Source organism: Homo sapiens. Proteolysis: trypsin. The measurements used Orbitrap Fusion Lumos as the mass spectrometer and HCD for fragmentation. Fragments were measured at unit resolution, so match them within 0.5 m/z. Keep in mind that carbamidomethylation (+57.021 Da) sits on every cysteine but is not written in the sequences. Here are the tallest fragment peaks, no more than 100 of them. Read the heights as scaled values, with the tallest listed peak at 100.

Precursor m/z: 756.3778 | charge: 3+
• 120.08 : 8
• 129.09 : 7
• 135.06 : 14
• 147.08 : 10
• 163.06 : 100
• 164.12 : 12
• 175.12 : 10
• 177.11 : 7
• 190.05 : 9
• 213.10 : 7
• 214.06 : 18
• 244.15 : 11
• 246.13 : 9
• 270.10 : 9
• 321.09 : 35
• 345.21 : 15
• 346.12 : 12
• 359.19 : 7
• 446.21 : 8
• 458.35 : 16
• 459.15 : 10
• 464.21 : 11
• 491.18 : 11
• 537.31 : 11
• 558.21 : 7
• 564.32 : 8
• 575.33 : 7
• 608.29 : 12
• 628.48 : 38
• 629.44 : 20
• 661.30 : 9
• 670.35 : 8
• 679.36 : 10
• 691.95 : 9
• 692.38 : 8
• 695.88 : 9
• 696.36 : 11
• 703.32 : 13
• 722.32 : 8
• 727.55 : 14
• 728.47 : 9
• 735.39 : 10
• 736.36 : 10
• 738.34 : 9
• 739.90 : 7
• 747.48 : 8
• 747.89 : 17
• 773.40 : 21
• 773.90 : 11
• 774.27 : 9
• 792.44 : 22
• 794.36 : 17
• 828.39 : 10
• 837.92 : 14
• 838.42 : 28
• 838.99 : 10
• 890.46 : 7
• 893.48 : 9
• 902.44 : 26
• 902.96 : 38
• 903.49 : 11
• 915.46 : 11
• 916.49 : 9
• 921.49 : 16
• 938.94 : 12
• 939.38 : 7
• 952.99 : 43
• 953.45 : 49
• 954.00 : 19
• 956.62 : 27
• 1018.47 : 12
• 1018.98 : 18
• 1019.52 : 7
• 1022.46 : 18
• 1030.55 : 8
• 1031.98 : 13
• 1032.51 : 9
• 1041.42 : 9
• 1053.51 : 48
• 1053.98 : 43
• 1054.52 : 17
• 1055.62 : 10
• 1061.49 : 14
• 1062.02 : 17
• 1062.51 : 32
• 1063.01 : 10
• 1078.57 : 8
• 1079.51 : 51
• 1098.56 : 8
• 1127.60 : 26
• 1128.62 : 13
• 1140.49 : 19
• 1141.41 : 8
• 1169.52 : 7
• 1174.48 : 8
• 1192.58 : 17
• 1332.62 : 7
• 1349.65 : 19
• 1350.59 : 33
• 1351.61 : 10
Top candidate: (+43.01)-TSMTEEYRVPDGMVGLIIGR (80%)
Precursor neutral mass: 2266.112 Da
Identified fragments:
y1	175.12
b2-H2O or y2-H2O	214.06
y3	345.21
b4-H2O	446.21
y4	458.35
b4	464.21
y11^2	564.32
b5-H2O	575.33
y6	628.48
y6+i	629.44
y13^2	691.95
b6	722.32
y7	727.55
y14^2	773.40
y15^2	838.42
y16^2	902.96
y9	915.46
y17^2	953.45
y18^2 or b18^2	1018.47
y10	1030.55
b8	1041.42
y19^2	1062.51
y11	1127.60
y11+i	1128.62
b9	1140.49
b9+i	1141.41